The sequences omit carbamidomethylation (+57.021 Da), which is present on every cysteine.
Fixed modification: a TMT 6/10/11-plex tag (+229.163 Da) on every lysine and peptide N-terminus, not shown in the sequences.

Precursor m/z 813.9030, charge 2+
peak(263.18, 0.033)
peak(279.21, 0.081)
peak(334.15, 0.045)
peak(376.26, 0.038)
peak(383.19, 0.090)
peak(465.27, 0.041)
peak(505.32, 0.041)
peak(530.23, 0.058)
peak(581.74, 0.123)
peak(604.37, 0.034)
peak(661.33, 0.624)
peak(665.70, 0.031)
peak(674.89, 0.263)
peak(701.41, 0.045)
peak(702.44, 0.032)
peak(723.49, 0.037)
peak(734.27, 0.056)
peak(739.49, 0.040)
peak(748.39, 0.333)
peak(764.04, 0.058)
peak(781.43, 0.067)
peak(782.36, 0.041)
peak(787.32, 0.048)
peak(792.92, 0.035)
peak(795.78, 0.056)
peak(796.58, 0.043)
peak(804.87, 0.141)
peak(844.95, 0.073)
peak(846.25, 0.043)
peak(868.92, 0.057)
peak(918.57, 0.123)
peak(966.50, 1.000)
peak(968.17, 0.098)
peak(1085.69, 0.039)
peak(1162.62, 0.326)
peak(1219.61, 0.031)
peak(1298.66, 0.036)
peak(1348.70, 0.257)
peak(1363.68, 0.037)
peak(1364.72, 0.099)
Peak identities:
m/z 279.21: y2 +FI
m/z 465.27: y4 +GE
m/z 661.33: y6 +PV
m/z 1298.66: y11
m/z 781.43: b4
m/z 966.50: b6 +GQ
m/z 1162.62: b8 +PV
m/z 1219.61: b9 +G
m/z 1348.70: b10 +E
m/z 804.87: prec-H2O(2+)
m/z 782.36: b4 13C
Call: VCYEGQPVGEFI (secure, 99%)
Modifications: only the fixed ones
Elemental formula: C71[13C]4H112N15[15N]O22S
Share of listed intensity explained: 56%
Species: Rattus norvegicus
Neutral mass: 1625.791 Da
Cleavage: one end was not made by the enzyme
Order not fixed by the main ion series: C2-E4, G5-Q6, P7-V8, F11-I12

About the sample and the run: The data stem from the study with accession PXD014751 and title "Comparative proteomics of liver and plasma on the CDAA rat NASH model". Sampled organism(s): Rattus norvegicus. Experimental condition: strain: Han Wistar (RjHan:WI); time: 12 weeks on diet; diet: CDAA and CSAA animals mixed in one TMT plex. The sample was digested using trypsin. Mass spectrometer: Orbitrap Fusion Lumos. Fragmentation method: CID. Fragment masses are of low resolution, good to about 0.5 m/z.